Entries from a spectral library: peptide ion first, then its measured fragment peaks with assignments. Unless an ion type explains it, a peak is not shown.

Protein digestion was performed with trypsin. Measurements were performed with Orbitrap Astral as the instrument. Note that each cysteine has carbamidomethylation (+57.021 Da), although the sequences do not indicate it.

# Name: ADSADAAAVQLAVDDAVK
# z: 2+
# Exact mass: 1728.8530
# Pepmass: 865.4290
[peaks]
147.112  45 y1
256.092  50 b3-H2O
258.108  44 internal ADA
274.103  68 b3
327.129  51 b4-H2O
345.139  43 b4
513.192  39 b6-H2O
547.271  100 y5
584.229  45 b7-H2O
602.239  62 b7
717.375  42 y7
830.462  41 y8
941.490  47 y9-NH3
958.521  63 y9
1057.585  83 y10
1128.622  74 y11
1199.660  62 y12
$$$$
ID confidence: fairly high, 90%

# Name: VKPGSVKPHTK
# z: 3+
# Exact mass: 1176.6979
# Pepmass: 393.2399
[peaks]
129.102  100 y1-H2O
130.087  12 y1-NH3
147.113  9 y1
228.171  14 b2
248.160  8 y2
317.518  13 y9^3
427.249  8 y8^2
466.769  26 y9-H2O^2
469.277  7 b5
475.774  75 y9^2
482.271  13 y4
530.815  8 y10-H2O^2
539.821  37 y10^2
589.355  9 prec^2
853.490  7 y8
950.542  29 y9
$$$$
ID confidence: high, 99%

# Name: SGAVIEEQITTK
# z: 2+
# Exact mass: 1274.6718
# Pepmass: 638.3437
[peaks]
145.060  29 b2
216.097  100 b3
243.133  14 internal IE
287.171  30 a4
315.166  41 b4
349.208  27 y3
428.252  12 b5
590.352  12 y5
719.394  16 y6
848.436  46 y7
961.518  52 y8
1060.586  17 y9
$$$$
ID confidence: high, 99%